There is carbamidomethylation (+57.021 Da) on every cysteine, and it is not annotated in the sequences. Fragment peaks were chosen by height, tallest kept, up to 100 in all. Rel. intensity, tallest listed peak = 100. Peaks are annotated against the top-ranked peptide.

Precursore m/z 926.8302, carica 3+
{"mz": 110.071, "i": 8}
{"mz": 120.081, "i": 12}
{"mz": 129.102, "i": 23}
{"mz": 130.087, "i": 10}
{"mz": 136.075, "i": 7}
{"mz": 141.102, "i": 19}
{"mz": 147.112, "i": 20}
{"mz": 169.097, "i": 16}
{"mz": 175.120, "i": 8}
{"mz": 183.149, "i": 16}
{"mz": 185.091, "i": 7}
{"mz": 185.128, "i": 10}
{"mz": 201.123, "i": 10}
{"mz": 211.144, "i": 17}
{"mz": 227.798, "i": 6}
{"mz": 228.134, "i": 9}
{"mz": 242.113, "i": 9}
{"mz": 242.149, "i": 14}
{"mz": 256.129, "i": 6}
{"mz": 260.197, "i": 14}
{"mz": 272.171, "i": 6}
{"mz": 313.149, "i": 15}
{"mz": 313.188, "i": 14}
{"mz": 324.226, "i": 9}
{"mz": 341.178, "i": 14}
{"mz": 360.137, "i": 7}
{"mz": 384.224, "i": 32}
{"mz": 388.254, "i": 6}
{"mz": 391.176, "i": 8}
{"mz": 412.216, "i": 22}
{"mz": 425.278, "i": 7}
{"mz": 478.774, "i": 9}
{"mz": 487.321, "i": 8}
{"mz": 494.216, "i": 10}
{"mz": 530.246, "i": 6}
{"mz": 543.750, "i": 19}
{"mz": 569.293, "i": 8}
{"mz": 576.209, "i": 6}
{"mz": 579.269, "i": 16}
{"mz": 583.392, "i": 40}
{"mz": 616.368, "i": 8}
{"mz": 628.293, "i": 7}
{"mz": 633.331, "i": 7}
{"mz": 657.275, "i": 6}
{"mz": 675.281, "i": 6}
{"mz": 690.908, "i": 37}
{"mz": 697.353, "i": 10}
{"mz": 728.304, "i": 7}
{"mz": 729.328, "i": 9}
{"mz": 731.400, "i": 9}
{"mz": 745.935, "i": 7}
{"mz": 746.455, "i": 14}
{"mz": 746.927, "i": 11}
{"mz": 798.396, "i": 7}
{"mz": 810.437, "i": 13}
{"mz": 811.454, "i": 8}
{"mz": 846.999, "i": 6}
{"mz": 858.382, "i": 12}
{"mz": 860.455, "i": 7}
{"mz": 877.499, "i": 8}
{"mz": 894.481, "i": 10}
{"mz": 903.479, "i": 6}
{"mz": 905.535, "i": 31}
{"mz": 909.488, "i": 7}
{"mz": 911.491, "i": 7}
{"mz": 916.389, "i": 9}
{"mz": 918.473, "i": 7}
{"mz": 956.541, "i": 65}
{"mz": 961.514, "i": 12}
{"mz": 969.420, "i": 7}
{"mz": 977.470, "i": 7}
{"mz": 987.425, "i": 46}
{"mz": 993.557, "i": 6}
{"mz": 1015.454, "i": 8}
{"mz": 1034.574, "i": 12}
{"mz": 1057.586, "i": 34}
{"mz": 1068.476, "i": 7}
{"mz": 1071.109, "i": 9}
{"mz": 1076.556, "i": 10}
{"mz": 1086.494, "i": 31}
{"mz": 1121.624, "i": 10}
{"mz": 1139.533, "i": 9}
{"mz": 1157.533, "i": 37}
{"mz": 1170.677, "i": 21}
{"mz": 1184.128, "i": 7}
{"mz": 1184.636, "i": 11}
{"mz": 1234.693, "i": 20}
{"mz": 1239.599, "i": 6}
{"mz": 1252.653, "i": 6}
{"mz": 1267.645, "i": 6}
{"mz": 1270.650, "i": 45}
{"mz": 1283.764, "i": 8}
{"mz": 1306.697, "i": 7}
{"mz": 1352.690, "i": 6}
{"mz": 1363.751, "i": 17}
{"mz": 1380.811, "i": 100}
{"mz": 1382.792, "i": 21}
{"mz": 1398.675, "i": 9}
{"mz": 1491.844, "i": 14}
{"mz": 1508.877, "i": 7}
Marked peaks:
147.112	y1 +K
260.197	y2 +L
388.254	y3 +Q
487.321	y4 +V
616.368	y5 +E
731.400	y6 +D
956.541	y8 +PK
478.774	y8++
1057.586	y9 +T
1170.677	y10 +L
1283.764	y11 +L
1380.811	y12 +P
690.908	y12++
1508.877	y13 +Q
846.999	y15++ +AL
1184.128	y21++
169.097	b2 +AP
256.129	b3 +S
313.149	b4 +G
412.216	b5 +V
628.293	b7 +SE
858.382	b9 +TE
987.425	b10 +E
1086.494	b11 +V
1157.533	b12 +A
1398.675	b14 +LQ
129.102	y1-H2O
130.087	y1-NH3
1491.844	y13-NH3
745.935	y13-H2O++
969.420	b10-H2O
1068.476	b11-H2O
141.102	a2
228.134	a3
384.224	a5
183.149	int PL-CO
185.091	int PS
185.128	int AL
211.144	int PL
242.113	int PSG
242.149	int LQ
313.188	int ALQ
324.226	int PLL
360.137	int ETE
425.278	int PLLT
569.293	int PKDEV
697.353	int PKDEVQ
1184.636	y21++ M+1
Possible peptides:
- APSGVSETEEVALQPLLTPKDEVQLK (0.80)
- PASGVSETEEVALQPLLTPKDEVQLK (0.15)
These differ by one swap of neighbours.

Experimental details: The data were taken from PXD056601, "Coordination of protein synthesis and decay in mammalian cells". The sample material stems from Mus musculus. Digestion protease: trypsin. The mass spectrometer used was Orbitrap Exploris 480, with HCD as the fragmentation method.